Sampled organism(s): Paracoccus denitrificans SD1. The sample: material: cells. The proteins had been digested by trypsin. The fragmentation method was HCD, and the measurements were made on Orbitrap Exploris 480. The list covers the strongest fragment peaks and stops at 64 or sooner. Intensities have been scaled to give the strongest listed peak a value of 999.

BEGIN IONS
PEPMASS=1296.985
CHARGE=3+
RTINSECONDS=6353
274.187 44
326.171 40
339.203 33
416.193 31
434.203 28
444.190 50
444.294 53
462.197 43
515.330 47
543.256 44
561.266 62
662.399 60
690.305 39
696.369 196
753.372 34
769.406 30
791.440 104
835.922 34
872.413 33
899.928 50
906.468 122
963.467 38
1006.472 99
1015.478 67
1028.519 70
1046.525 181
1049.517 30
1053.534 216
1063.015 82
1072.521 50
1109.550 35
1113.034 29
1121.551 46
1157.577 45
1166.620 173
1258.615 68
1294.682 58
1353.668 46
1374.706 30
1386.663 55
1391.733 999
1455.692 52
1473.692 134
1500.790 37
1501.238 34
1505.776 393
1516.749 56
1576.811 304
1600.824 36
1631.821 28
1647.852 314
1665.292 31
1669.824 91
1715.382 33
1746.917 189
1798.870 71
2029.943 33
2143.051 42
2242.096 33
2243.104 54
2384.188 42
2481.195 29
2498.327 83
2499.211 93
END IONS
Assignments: 274.187 y2 | 326.171 internal-PVE | 339.203 internal-PQL | 434.203 a5 | 444.190 b5-H2O | 444.294 y4 | 462.197 b5 | 515.330 y5 | 543.256 b6-H2O | 561.266 b6 | 662.399 y6 | 690.305 b7 | 696.369 y12++ | 791.440 y7 | 872.413 b9-H2O | 899.928 b17++ | 906.468 y8 | 1006.472 b20-H2O++ | 1015.478 b20++ | 1028.519 b10-H2O | 1046.525 b10 | 1053.534 y9 | 1063.015 b21-H2O++ | 1113.034 b22-NH3++ | 1121.551 b22++ | 1166.620 y10 | 1258.615 b12 | 1294.682 y11 | 1374.706 y12-NH3 | 1386.663 b13 | 1391.733 y12 | 1455.692 b14-H2O | 1473.692 b14 | 1505.776 y13 | 1576.811 y14 | 1647.852 y15 | 1669.824 b16 | 1746.917 y16 | 1798.870 b17 | 2029.943 b20 | 2242.096 b22 | 2243.104 b22 isotope | 2384.188 b24 | 2481.195 b25-NH3
Putative peptide: EAGGFVESIRPDQSPVESGSIVAANPQLFDEFAGLVR (99%)
Molecular formula: C172H266N46O57
Calculated monoisotopic mass: 3887.9330 Da
Matched intensity: 85%
Bond coverage: 24 of 36
From protein: Inositol-1-monophosphatase (Pden_0707, A1AZX5)
Protein positions: 223-259
Protein's organism: Paracoccus denitrificans
Neutral mass: 3887.933 Da
Residues whose order the peaks leave open: E1-F5, S8-R10, P11-D12, P15-V16, S18-S20, G34-L35, V36-R37